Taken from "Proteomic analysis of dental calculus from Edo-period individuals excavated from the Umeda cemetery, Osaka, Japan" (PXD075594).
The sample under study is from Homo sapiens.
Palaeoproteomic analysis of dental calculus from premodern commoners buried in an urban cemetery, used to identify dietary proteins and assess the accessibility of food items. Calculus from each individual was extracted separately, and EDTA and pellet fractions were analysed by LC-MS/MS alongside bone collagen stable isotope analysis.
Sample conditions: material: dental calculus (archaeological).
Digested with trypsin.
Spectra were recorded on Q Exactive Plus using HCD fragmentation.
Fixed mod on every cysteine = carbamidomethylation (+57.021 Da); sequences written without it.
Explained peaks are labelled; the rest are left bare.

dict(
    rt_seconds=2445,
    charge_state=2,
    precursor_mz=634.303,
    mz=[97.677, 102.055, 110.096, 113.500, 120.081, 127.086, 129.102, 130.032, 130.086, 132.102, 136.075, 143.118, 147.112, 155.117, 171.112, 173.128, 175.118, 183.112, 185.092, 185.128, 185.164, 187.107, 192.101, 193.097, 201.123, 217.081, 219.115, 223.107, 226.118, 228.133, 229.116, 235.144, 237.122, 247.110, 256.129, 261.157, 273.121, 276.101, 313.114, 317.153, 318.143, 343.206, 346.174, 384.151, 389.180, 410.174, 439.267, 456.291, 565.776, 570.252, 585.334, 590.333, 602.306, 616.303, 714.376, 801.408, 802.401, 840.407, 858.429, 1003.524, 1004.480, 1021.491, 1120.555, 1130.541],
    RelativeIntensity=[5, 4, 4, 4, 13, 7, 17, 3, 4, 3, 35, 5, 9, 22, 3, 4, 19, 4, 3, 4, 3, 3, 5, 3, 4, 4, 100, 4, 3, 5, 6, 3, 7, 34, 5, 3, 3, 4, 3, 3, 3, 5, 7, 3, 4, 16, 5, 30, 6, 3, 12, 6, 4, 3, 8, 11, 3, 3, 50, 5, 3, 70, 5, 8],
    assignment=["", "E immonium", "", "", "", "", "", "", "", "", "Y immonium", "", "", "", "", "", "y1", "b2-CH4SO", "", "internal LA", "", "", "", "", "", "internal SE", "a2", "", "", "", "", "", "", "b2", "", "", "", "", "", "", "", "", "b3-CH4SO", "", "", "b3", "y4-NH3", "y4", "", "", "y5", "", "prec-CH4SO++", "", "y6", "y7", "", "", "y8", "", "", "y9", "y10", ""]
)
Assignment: M(ox)VYGSEEPLAR, probability 99%
Modified residues: oxidation on M1
Chemical formula: C54H86N14O19S
Monoisotopic mass: 1266.5914 Da
Matched intensity: 65%
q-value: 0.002
Observed mass: 1266.591 Da
Peptide ends: one end was not made by the enzyme
Order not fixed by the main ion series: P8-A10